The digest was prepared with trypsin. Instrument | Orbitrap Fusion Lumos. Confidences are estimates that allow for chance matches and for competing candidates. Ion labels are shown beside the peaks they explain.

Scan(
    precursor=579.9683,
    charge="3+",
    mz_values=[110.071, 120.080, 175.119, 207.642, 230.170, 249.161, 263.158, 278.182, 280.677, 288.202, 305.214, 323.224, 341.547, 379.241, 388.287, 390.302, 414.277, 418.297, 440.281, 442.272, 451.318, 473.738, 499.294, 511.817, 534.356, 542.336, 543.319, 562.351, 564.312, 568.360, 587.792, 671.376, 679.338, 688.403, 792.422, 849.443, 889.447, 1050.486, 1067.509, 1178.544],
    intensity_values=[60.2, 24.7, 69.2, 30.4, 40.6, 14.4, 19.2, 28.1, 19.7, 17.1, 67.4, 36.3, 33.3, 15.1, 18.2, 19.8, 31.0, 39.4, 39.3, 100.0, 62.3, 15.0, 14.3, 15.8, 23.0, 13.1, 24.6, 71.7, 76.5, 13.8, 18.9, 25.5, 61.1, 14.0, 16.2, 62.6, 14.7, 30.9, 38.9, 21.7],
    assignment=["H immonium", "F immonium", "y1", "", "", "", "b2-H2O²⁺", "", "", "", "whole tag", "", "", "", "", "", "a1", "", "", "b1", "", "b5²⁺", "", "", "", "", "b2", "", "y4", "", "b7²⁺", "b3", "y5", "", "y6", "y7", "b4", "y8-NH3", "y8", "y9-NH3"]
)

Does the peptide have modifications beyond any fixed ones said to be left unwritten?
Yes. To be listed: a TMTpro tag on the N-terminus and dioxidation on W4.

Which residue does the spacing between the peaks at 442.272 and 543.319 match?
The separation is 101.047, consistent with threonine (T) at residue mass 101.048.

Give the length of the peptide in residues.
Residue count: 11.

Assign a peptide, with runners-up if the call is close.
[+304.2071]-HTQW[+31.9898]GIDFLER [0.90]

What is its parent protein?
Formin-binding protein 1-like (Fnbp1l, Q8K012), residues 17 to 27.

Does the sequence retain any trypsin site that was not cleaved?
There are none.

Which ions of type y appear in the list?
y1, y4, y5, y6, y7 and y8.